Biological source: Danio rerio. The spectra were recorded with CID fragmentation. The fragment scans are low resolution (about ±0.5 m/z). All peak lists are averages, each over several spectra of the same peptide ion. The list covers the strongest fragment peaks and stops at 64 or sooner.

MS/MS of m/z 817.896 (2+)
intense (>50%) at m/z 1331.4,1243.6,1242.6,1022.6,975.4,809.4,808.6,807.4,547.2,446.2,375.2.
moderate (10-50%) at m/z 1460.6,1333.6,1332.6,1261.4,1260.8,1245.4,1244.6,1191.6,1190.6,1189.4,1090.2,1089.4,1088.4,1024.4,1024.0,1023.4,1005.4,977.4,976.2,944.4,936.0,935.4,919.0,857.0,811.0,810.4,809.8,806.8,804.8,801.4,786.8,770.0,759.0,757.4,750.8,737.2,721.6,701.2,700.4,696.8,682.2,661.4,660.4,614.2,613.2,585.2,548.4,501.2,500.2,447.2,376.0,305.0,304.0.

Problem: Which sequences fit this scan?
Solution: Q(pyro)MEQISQFLTAAER (prob. 99%)

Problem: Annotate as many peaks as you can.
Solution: 304.0 is y2, 375.2 is y3, 446.2 is y4, 447.2 is y4 13C, 500.2 is b4, 547.2 is y5, 585.2 is a5, 613.2 is b5, 660.4 is y6, 661.4 is y6 13C, 682.2 is b6-18, 696.8 is y12^2+, 700.4 is b6, 807.4 is y7, 935.4 is y8, 975.4 is b8, 1005.4 is y9-17, 1022.6 is y9, 1023.4 is y9 13C, 1088.4 is b9, 1089.4 is b9 13C, 1189.4 is b10, 1190.6 is b10 13C, 1242.6 is b11-18, 1243.6 is b11-18 13C, 1331.4 is b12, 1332.6 is b12 13C, 1460.6 is b13

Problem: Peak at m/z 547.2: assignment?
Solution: m/z 547.2 is y5: the last 5 residues (TAAER), charge 1+.

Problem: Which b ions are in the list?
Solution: b4, b5, b6, b8, b9, b10, b12 and b13.

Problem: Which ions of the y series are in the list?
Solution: y2, y3, y4, y5, y6, y7, y8, y9 and y12.